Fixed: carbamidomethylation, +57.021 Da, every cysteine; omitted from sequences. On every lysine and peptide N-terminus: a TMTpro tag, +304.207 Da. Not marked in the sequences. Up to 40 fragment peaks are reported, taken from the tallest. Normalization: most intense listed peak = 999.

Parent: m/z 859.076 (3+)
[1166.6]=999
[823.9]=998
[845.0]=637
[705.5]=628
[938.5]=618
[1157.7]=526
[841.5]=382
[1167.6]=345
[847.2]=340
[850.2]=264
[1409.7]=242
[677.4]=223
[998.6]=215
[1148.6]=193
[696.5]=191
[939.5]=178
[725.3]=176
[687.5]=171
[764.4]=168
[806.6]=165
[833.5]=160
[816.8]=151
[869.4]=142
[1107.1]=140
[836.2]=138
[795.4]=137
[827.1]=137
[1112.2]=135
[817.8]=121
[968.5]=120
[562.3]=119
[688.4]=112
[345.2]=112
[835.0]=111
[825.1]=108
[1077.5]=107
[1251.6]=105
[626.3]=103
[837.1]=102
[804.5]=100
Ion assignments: 345.2 -> y_3 +TPQ, 562.3 -> y_5 +GC, 725.3 -> y_6 +Y, 869.4 -> y_8 +GS, 968.5 -> y_9 +V, 677.4 -> b_4, 764.4 -> b_5 +S, 938.5 -> b_7 +SS, 1251.6 -> b_10 +PSE, 626.3 -> b_10^2+, 1409.7 -> b_12 +GT, 705.5 -> b_12^2+, 804.5 -> b_14^2+ +PT, 833.5 -> b_6-18, 696.5 -> b_12-18^2+, 845.0 -> b_15-18^2+, 998.6 -> b_18-18^2+, 1107.1 -> b_20-18^2+, 1157.7 -> b_21-18^2+, 1166.6 -> b_21^2+ or y_11, 939.5 -> b_7 M+1
Best match: TASISSSPSEGTPTVGSYGCTPQ (strong, 90%)
Chemical formula: C101[13C]7H172N26[15N]2O42S; Cleavages seen: 10 of 22; Organism: Homo sapiens; Order not fixed by the main ion series: T1-I4, P8-E10, G11-T12, P13-T14, G16-S17, G19-C20, T21-Q23

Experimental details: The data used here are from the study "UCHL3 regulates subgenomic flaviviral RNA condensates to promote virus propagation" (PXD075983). The sample originates from Homo sapiens. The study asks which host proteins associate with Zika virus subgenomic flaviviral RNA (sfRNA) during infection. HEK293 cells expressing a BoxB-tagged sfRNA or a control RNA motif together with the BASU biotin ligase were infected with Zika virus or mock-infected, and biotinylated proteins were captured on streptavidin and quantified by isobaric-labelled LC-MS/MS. The sample: strain: HEK293; material: streptavidin pulldown of cell lysate; extract: biotinylated proteins (BASU proximity labelling, streptavidin enrichment); mixed conditions: ZIKV sfRNA-BoxB or control RNA motif, Zika virus or mock infection. Protein digestion was performed with trypsin. Peptides were fragmented with CID and the spectra were recorded on Q Exactive HF. Low-resolution MS/MS; allow 0.5 m/z on fragment masses.